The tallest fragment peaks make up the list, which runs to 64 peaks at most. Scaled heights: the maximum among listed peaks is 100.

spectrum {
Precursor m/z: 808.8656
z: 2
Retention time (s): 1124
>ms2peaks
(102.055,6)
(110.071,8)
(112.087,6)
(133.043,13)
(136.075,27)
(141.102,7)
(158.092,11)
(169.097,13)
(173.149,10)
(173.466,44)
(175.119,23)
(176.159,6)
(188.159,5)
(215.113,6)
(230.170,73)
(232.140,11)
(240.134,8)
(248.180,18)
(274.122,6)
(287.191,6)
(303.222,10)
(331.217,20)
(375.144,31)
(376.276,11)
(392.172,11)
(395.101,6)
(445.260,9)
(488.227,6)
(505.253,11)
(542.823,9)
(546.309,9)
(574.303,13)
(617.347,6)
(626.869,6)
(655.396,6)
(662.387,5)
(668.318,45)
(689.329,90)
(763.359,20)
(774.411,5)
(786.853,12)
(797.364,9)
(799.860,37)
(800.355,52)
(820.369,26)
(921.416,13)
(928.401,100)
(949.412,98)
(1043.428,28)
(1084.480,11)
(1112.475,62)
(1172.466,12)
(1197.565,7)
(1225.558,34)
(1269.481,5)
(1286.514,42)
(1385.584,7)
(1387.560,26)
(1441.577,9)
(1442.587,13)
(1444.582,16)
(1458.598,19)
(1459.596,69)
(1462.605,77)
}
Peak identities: [(102.055, "immonium E"), (112.087, "immonium R-17"), (133.043, "immonium C(cam)"), (136.075, "immonium Y"), (158.092, "y1-17"), (175.119, "y1"), (215.113, "y2-17"), (230.170, "tag ion"), (232.140, "y2"), (274.122, "int(LC(cam))"), (303.222, "a1"), (331.217, "b1"), (375.144, "y3-17"), (392.172, "y3"), (445.260, "b2"), (488.227, "y4-17"), (505.253, "y4"), (546.309, "a3"), (574.303, "b3"), (668.318, "y5"), (689.329, "b4"), (797.364, "y6"), (799.860, "prec-18^2"), (800.355, "prec-17^2"), (820.369, "b5"), (921.416, "a6"), (928.401, "y7"), (949.412, "b6"), (1043.428, "y8"), (1084.480, "a7"), (1112.475, "b7"), (1172.466, "y9"), (1197.565, "a8"), (1225.558, "b8"), (1269.481, "y10-17"), (1286.514, "y10"), (1385.584, "b9")]
Assignment: (tmt)-TNEDMEYLC(cam)GR, probability 0.99
PTMs: a TMT 6/10/11-plex tag on the N-terminus and carbamidomethylation on C9
Calculated monoisotopic mass: 1615.7173 Da
Mass error: -0.4 ppm
Intensity explained: 69%
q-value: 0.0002
Precursor neutral mass: 1615.717 Da
Residues the ladder does not order: none

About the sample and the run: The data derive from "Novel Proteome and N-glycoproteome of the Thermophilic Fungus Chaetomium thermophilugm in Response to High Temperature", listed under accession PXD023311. Organism(s): Thermochaetoides thermophila. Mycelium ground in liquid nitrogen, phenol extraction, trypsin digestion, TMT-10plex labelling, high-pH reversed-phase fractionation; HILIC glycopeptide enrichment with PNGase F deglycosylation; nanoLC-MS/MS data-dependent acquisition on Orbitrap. The sample: strain: CGMCC 3.17990; material: mycelium; medium: CCM medium; time: 3 days growth; temperature: 30, 50 and 55 °C mixed in one TMT set; fraction: 3. The digest was prepared with trypsin. MS instrument: Q Exactive Plus | fragmentation: HCD.